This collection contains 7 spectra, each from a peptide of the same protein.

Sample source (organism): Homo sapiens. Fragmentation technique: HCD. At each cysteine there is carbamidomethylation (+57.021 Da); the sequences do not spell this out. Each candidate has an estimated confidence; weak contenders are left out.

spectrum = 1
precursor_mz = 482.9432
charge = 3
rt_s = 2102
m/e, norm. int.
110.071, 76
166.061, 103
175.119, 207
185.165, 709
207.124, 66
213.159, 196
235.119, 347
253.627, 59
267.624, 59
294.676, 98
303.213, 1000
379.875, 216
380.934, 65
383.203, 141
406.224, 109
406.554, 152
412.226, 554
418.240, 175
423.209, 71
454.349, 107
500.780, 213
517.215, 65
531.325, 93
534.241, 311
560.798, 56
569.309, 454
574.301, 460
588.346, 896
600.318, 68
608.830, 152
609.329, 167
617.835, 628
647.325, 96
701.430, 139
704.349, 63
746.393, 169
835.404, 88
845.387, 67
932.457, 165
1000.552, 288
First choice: VLPHGNQLGIDKR (99%)
Matched peaks: [(110.071, "imm H"), (175.119, "y1"), (185.165, "a2"), (207.124, "internal-PH-CO"), (213.159, "b2"), (235.119, "internal-PH"), (294.676, "y5²⁺"), (303.213, "y2"), (379.875, "y10³⁺"), (412.226, "y11³⁺"), (418.240, "y3"), (500.780, "y9²⁺"), (531.325, "y4"), (534.241, "internal-PHGNQ"), (560.798, "y10-NH3²⁺"), (569.309, "y10²⁺"), (588.346, "y5"), (608.830, "y11-H2O²⁺"), (609.329, "y11-H2O²⁺+i"), (617.835, "y11²⁺"), (647.325, "internal-PHGNQL"), (701.430, "y6"), (746.393, "b7"), (1000.552, "y9")]

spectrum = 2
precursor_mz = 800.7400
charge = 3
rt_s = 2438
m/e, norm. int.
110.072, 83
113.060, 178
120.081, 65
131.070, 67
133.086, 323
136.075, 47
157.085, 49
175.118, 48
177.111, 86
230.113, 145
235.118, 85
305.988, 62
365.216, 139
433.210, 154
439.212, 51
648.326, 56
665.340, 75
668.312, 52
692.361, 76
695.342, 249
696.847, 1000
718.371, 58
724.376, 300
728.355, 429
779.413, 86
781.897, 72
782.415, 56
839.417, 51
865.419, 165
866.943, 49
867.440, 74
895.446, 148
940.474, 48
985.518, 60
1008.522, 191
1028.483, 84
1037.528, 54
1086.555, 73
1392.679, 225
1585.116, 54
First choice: TQPHGFAVGIPPAVYHPEPTER (99%)
Matched peaks: [(110.072, "imm H"), (120.081, "imm F"), (136.075, "imm Y"), (175.118, "y1"), (230.113, "b2"), (235.118, "internal-PH"), (365.216, "internal-GIPP"), (433.210, "y7²⁺"), (439.212, "b9-H2O²⁺"), (648.326, "y11²⁺"), (665.340, "internal-PPAVYH"), (668.312, "b6"), (696.847, "y12²⁺"), (728.355, "y6"), (781.897, "y14²⁺"), (865.419, "y7"), (866.943, "y16²⁺"), (867.440, "a9"), (895.446, "b9"), (940.474, "y17²⁺"), (1008.522, "b10"), (1028.483, "y8"), (1037.528, "y19²⁺"), (1392.679, "y12")]

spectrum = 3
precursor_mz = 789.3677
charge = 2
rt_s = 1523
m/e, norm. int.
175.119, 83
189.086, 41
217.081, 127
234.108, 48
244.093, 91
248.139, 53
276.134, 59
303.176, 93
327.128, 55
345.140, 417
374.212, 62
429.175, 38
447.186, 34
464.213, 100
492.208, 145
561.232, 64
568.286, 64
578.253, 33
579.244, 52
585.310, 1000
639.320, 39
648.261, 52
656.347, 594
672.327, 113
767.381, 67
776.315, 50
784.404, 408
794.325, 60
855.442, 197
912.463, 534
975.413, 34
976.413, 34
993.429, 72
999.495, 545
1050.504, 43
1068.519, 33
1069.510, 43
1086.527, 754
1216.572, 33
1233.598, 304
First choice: TDQFSSGAQAPNAQR (99%)
Matched peaks: [(175.119, "y1"), (189.086, "a2"), (217.081, "b2"), (244.093, "internal-DQ"), (248.139, "internal-QF-CO"), (276.134, "internal-QF"), (303.176, "y2"), (327.128, "b3-H2O"), (345.140, "b3"), (374.212, "y3"), (464.213, "a4"), (492.208, "b4"), (561.232, "b5-H2O"), (568.286, "y5-NH3"), (579.244, "b5"), (585.310, "y5"), (639.320, "y6-NH3"), (648.261, "b6-H2O"), (656.347, "y6"), (672.327, "y13-H2O²⁺"), (767.381, "y7-NH3"), (776.315, "b8-H2O"), (784.404, "y7"), (794.325, "b8"), (855.442, "y8"), (912.463, "y9"), (975.413, "b10-H2O"), (976.413, "b10-H2O+i"), (993.429, "b10"), (999.495, "y10"), (1068.519, "y11-H2O"), (1069.510, "y11-NH3"), (1086.527, "y11"), (1216.572, "y12-NH3"), (1233.598, "y12")]

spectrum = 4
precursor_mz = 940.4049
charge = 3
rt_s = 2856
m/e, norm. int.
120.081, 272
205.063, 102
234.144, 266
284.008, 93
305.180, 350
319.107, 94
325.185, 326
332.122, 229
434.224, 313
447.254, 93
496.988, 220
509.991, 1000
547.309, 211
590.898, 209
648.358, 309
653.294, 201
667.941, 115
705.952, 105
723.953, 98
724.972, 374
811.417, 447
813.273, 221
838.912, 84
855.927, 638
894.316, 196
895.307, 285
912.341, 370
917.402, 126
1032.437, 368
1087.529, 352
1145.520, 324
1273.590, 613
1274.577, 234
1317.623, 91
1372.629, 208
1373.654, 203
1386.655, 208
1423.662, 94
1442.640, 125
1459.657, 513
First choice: GM(ox)NSEDYVFDSVSGNNFEYTLEASK (99%)
Matched peaks: [(120.081, "imm F"), (205.063, "b2"), (234.144, "y2"), (305.180, "y3"), (319.107, "b3"), (434.224, "y4"), (547.309, "y5"), (648.358, "y6"), (811.417, "y7"), (813.273, "b7"), (894.316, "b8-H2O"), (895.307, "b8-NH3"), (912.341, "b8"), (1087.529, "y9"), (1372.629, "y12"), (1442.640, "y13-NH3"), (1459.657, "y13")]

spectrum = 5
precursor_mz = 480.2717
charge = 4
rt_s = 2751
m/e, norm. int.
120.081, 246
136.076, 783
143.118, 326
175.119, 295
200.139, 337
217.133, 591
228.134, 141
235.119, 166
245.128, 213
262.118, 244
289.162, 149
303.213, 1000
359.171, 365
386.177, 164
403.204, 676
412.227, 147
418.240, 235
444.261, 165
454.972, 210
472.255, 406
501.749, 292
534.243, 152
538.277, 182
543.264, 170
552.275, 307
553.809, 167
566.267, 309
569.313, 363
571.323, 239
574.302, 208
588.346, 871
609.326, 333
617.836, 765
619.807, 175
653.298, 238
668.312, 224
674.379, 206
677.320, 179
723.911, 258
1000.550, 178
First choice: PFNIVLPHGNQLGIDKR (99%)
Matched peaks: [(120.081, "imm F"), (175.119, "y1"), (200.139, "internal-NI-CO"), (217.133, "a2"), (228.134, "internal-NI"), (235.119, "internal-PH"), (245.128, "b2"), (262.118, "internal-FN"), (303.213, "y2"), (359.171, "b3"), (412.227, "y11³⁺"), (418.240, "y3"), (444.261, "a4"), (472.255, "b4"), (534.243, "internal-PHGNQ"), (569.313, "y10²⁺"), (571.323, "b5"), (588.346, "y5"), (609.326, "b11²⁺"), (617.836, "y11²⁺"), (674.379, "y12²⁺"), (723.911, "y13²⁺"), (1000.550, "y9")]

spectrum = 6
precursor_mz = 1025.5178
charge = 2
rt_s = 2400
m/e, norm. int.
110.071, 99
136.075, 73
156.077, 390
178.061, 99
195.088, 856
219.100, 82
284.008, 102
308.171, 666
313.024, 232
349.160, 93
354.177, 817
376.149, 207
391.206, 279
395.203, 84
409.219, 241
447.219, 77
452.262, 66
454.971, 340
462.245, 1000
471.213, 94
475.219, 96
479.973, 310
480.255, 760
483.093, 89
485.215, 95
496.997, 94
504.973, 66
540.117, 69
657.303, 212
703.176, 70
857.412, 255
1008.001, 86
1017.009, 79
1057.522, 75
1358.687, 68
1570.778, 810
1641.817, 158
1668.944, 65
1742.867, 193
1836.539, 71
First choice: GHLTAPDTTVTVSIATMPTH (99%)
Matched peaks: [(110.071, "imm H"), (156.077, "y1"), (195.088, "b2"), (308.171, "b3"), (354.177, "y3"), (391.206, "b4-H2O"), (409.219, "b4"), (452.262, "a5"), (462.245, "b5-H2O"), (480.255, "b5"), (485.215, "y4"), (657.303, "y6"), (857.412, "y8"), (1017.009, "prec-NH3²⁺"), (1057.522, "y10"), (1358.687, "y13"), (1570.778, "y15"), (1641.817, "y16"), (1742.867, "y17")]

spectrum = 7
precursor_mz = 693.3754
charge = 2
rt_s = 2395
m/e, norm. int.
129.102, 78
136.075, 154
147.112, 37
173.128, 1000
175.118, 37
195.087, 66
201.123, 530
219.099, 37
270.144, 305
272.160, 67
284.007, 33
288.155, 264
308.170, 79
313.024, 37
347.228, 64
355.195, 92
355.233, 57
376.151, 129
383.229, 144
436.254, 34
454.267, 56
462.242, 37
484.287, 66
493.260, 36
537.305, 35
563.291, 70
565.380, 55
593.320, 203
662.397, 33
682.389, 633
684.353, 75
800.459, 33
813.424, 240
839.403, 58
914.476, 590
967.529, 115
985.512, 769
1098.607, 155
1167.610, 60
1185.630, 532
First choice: TVSIATMPTHSIK (99%)
Matched peaks: [(129.102, "y1-H2O"), (147.112, "y1"), (173.128, "a2"), (201.123, "b2"), (270.144, "b3-H2O"), (272.160, "internal-SIA"), (288.155, "b3"), (347.228, "y3"), (383.229, "b4-H2O"), (454.267, "b5-H2O"), (484.287, "y4"), (493.260, "y9²⁺"), (593.320, "y11²⁺"), (682.389, "y6"), (813.424, "y7"), (914.476, "y8"), (985.512, "y9"), (1098.607, "y10"), (1167.610, "y11-H2O"), (1185.630, "y11")]

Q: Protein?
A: Grainyhead-like protein 1 homolog (GRHL1, Q9NZI5).

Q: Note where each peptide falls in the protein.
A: PFNIVLPHGNQLGIDKR (119-135), VLPHGNQLGIDKR (123-135), GHLTAPDTTVTVSIATMPTH (136-155), TVSIATMPTHSIK (146-158), TQPHGFAVGIPPAVYHPEPTER (161-182), TDQFSSGAQAPNAQR (192-206), GMNSEDYVFDSVSGNNFEYTLEASK (236-260).

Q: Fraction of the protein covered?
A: The peptides include 102 of the 618 residues of the protein (17%).